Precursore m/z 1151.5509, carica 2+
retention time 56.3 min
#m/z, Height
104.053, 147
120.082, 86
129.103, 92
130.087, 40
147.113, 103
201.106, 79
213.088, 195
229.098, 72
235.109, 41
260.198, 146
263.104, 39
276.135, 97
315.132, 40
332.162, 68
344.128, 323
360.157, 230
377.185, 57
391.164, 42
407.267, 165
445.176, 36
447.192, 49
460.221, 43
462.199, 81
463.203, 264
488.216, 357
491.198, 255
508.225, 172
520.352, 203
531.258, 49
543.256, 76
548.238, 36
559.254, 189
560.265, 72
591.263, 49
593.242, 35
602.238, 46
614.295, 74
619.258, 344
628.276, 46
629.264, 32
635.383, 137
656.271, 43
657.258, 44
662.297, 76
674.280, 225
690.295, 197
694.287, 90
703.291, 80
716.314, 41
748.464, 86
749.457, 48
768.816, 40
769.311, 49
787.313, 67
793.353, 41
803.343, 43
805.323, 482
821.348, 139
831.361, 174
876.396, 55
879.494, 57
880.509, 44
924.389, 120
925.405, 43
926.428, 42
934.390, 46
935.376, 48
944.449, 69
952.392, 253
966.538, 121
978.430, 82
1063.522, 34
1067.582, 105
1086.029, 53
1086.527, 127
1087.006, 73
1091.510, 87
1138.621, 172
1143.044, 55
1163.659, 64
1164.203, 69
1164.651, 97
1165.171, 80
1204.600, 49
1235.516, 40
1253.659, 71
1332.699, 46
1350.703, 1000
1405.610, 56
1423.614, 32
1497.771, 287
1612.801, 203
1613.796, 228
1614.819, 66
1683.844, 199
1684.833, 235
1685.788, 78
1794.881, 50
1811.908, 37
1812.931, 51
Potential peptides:
1. MPDFQADFPDATSMLDLFLK (99%)
PTMs: none; Formula: C105H156N22O32S2; Theoretical neutral mass: 2301.0697 Da; Precursor error: +7.6 ppm; Backbone bonds with an ion: 18 of 19; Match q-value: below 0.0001; Organism: Nitratidesulfovibrio vulgaris; Precursor neutral mass: 2301.087 Da
Interpreted peaks: 104.053 = immonium M, 120.082 = immonium F, 129.103 = y1-H2O+, 130.087 = y1-NH3+, 147.113 = y1+, 201.106 = a2+, 213.088 = PD internal, 229.098 = b2+, 235.109 = DF-CO internal, 260.198 = y2+, 263.104 = DF internal, 276.135 = FQ internal, 315.132 = QAD internal, 344.128 = b3+, 360.157 = PDF internal, 391.164 = DFQ internal, 407.267 = y3+, 447.192 = SMLD internal, 462.199 = DFQA internal, 463.203 = a4+, 488.216 = PDFQ internal, 491.198 = b4+, 520.352 = y4+, 559.254 = PDFQA internal, 591.263 = a5+, 619.258 = b5+, 635.383 = y5+, 662.297 = a6+, 674.280 = PDFQAD internal, 690.295 = b6+, 748.464 = y6+, 787.313 = b7-H2O+, 805.323 = b7+, 952.392 = b8+, 966.538 = y8+, 1067.582 = y9+, 1086.029 = y19++, 1086.527 = y19++ isotope, 1138.621 = y10+, 1143.044 = parent-NH3++, 1235.516 = b11+, 1253.659 = y11+, 1332.699 = y12-H2O+, 1350.703 = y12+, 1497.771 = y13+, 1612.801 = y14+, 1613.796 = y14+ isotope, 1683.844 = y15+, 1684.833 = y15+ isotope, 1794.881 = y16-NH3+, 1811.908 = y16+

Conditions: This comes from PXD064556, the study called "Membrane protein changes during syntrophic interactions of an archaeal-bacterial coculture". Species in the dataset: Nitratidesulfovibrio vulgaris str. Hildenborough and Methanococcus maripaludis S2. Conditions of this sample: material: whole cells; medium: CCMA medium, anaerobic, 37 °C; time: stationary phase. Digestion: trypsin. Tandem mass spectra were obtained on Orbitrap Exploris 480 by means of HCD fragmentation.